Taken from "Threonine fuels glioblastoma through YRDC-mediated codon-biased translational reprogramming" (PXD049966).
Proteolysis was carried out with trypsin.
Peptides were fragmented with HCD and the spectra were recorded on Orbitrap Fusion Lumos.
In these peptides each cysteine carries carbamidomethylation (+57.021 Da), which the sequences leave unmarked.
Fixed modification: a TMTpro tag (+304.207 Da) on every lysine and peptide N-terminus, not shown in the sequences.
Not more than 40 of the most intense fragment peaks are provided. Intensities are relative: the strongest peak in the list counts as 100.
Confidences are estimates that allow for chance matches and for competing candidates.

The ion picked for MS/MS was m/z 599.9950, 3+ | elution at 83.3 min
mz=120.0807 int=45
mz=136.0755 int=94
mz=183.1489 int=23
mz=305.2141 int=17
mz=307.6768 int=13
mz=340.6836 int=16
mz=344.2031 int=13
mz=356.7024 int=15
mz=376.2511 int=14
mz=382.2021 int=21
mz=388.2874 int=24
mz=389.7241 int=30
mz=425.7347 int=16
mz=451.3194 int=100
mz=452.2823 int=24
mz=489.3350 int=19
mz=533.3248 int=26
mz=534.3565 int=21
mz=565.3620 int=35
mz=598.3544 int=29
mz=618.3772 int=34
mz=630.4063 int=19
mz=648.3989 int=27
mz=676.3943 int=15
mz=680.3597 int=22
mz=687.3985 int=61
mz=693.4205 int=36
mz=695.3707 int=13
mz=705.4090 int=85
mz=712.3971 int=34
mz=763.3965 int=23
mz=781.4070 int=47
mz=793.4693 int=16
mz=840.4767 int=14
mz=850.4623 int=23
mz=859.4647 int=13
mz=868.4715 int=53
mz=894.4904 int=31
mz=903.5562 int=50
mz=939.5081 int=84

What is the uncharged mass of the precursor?
Multiplying (m/z − 1.00728) by 3 gives a neutral mass of 1796.963 Da.

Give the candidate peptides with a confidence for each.
1. ALESYAFNM[Oxidation]K, probability 99%

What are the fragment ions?
y1 +K: 451.32
y2 +M[Oxidation]: 598.35
y3 +N: 712.40
y3^2: 356.70
y4 +F: 859.46
b1 +A: 376.25
b2 +L: 489.34
b3 +E: 618.38
b4 +S: 705.41
b5 +Y: 868.47
b6 +A: 939.51
y2-64: 534.36
y3-64: 648.40
y3-17: 695.37
b4-18: 687.40
b5-18: 850.46
a5: 840.48
imm(F): 120.08
imm(Y): 136.08
tag ion: 305.21

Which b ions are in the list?
b1, b2, b3, b4, b5 and b6.

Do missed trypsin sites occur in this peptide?
None.